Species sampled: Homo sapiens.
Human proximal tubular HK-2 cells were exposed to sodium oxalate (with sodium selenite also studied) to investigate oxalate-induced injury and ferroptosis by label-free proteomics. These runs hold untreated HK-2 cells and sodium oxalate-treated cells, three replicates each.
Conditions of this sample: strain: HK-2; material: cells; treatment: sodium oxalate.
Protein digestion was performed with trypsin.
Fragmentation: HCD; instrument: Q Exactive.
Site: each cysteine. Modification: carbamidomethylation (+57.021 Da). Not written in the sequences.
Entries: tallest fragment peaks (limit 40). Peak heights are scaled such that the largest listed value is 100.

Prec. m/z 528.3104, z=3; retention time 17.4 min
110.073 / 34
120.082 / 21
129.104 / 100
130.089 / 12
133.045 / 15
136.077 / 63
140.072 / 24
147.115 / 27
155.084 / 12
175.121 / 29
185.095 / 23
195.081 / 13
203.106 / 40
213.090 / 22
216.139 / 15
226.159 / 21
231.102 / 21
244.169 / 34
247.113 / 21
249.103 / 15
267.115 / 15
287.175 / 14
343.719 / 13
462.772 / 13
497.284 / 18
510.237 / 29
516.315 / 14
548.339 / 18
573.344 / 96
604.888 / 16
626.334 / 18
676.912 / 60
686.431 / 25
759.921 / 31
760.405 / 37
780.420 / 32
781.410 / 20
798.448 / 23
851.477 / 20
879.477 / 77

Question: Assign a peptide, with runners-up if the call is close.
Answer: ETGSIRPGVIGGSKPK
Posterior probability: 99%

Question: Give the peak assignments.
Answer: 129.10 = y(1)-H2O | 130.09 = y(1)-NH3 | 147.12 = y(1) | 155.08 = internal-PG | 203.11 = a(2) | 213.09 = b(2)-H2O | 216.14 = internal-SK | 226.16 = y(2)-H2O | 231.10 = b(2) | 244.17 = y(2) | 287.18 = y(6)^2 | 343.72 = y(7)^2 | 497.28 = b(10)-NH3^2 | 548.34 = y(11)^2 | 573.34 = y(6) | 604.89 = y(12)^2 | 626.33 = b(6)-H2O | 676.91 = y(14)^2 | 686.43 = y(7) | 780.42 = b(8)-H2O | 879.48 = b(9)-H2O

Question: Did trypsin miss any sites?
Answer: No missed cleavages.

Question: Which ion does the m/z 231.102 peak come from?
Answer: You are looking at b(2) at m/z 231.102, which corresponds to the first 2 residues (ET), charge 1+.